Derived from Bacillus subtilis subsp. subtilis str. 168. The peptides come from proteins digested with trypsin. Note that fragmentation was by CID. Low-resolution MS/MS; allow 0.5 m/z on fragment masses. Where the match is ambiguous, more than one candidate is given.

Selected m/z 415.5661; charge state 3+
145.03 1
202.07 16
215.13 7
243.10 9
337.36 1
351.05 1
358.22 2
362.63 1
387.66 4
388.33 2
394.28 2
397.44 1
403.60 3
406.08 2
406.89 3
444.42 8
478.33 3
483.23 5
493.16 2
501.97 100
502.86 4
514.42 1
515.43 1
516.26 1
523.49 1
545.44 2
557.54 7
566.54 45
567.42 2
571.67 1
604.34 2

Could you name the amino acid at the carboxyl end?
It is arginine (R).

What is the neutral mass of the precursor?
1243.676 Da, where the mass equals 3 times (m/z − 1.00728).

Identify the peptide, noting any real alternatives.
IEDITKEQLR
Assignment confidence: high

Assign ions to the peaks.
y4 at 545.44, y7²⁺ at 444.42, y8²⁺ at 501.97, y9²⁺ at 566.54, b2 at 243.10, b3 at 358.22, a2 at 215.13

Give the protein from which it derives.
Large ribosomal subunit protein bL19 (rplS, O31742), residues 5 to 14.

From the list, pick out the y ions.
y4, y7, y8 and y9.